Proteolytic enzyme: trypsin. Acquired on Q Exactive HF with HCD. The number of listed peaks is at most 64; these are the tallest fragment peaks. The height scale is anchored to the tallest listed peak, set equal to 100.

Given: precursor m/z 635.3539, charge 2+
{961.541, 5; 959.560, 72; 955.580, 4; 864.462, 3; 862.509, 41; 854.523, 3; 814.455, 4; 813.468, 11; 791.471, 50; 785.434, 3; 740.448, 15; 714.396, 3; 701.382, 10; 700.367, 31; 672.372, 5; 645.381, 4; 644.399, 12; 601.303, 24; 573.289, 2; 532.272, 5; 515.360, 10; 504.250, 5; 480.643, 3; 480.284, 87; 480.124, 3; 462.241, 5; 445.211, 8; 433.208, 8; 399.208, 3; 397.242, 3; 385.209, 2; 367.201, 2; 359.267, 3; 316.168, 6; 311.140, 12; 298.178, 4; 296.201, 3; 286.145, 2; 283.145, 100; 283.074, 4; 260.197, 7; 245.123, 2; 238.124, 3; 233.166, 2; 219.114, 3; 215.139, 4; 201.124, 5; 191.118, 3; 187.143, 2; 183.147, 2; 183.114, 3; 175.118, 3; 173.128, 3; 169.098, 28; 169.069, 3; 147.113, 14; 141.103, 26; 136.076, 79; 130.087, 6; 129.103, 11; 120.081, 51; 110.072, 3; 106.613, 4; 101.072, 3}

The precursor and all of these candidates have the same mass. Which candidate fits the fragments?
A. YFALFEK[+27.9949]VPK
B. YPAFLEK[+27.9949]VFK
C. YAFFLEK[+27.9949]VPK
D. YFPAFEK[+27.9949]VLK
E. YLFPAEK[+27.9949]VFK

D

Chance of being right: 90%
Marked peaks: a2 = 283.145; y8^2+ = 480.284; imm. Y = 136.076; y8 = 959.560; imm. F = 120.081; y6 = 791.471; y7 = 862.509; internal PAFEK[+27.9949]V = 700.367; internal PA = 169.098; internal PA-CO = 141.103; internal PAFEK[+27.9949] = 601.303; y1 = 147.113; b2 = 311.140; y5 = 644.399; y1-H2O = 129.103; y4 = 515.360; internal FEK[+27.9949] = 433.208; internal PAFE = 445.211; y2 = 260.197; internal FPA = 316.168; y1-NH3 = 130.087; internal AFEK[+27.9949] = 504.250; internal AF = 219.114; internal AF-CO = 191.118; y3 = 359.267; internal EK[+27.9949]V-H2O = 367.201; internal EK[+27.9949]V = 385.209